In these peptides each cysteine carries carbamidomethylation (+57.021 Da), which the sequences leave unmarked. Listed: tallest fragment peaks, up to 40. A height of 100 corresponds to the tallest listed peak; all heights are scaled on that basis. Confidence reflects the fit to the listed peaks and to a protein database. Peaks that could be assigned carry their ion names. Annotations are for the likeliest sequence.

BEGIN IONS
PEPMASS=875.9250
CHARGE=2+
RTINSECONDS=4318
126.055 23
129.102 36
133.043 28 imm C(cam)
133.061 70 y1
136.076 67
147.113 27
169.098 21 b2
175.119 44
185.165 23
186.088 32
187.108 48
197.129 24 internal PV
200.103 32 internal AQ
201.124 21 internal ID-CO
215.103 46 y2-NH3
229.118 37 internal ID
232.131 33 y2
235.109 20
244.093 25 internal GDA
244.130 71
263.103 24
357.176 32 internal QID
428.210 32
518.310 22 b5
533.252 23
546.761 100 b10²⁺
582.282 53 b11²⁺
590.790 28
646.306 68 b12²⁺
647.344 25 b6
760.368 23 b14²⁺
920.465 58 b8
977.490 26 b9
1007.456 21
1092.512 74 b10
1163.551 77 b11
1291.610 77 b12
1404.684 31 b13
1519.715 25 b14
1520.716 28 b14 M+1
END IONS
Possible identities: {"APVHIECLGDAQIDVN": 0.99}
PTMs: only the fixed ones | Theoretical neutral mass: 1749.8356 Da | Error: -0.1 ppm | Explained intensity: 67% | Bond coverage: 11 of 15 | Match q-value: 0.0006 | Source protein: Heat-shock protein (GL50803_0016412, A8BQB8) | Position in protein: 291-306 | Species: Giardia intestinalis | Precursor neutral mass: 1749.835 Da | Order taken from the database: A1-P2, V3-I5, C7-L8

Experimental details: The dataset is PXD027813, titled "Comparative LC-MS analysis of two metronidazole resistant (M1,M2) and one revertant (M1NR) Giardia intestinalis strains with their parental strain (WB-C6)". The specimen is from Giardia lamblia ATCC 50803. The enzyme used for digestion was trypsin. The instrument in this experiment was Q Exactive Plus; ions were fragmented by HCD.